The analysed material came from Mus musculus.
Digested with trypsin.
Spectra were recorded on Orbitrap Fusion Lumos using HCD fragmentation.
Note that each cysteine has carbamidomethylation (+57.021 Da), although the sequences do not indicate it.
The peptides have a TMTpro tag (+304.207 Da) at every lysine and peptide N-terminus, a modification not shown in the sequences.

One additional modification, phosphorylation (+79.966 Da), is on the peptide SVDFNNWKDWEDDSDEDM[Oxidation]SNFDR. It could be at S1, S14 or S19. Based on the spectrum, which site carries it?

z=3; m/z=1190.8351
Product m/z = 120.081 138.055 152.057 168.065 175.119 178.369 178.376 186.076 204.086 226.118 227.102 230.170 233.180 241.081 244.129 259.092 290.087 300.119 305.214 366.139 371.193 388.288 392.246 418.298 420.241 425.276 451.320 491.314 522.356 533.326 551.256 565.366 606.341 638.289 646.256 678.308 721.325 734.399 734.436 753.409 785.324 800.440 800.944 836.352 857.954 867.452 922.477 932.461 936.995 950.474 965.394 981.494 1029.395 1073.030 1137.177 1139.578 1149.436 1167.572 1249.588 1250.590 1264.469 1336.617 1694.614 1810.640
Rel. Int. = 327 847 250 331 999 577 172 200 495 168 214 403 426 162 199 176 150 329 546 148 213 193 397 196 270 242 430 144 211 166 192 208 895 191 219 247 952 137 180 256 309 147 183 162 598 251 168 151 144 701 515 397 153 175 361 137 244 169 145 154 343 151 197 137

S14 carries the modification: SVDFNNWKDWEDDS[Phospho]DEDM[Oxidation]SNFDR. Supporting ion data: y5 at 638.289, y6 at 785.324 and y8 at 1029.395. Fit: S14, not S19. The modification must be on S14, not on S1, to fit b1 at 392.246, b3 at 606.341 and b9^2 at 857.954.

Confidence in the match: 99%
Annotation: 175.119 is y1, 551.256 is y4, 638.289 is y5, 785.324 is y6, 1029.395 is y8, 392.246 is b1, 491.314 is b2, 606.341 is b3, 753.409 is b4, 867.452 is b5, 981.494 is b6, 1167.572 is b7, 800.440 is b8^2, 857.954 is b9^2, 1073.030 is b12^2, 721.325 is y6-CH4SO, 836.352 is y7-CH4SO, 965.394 is y8-CH4SO, 1139.578 is a7, 120.081 is Imm-F, 305.214 is tag ion, 800.944 is b8^2 M+1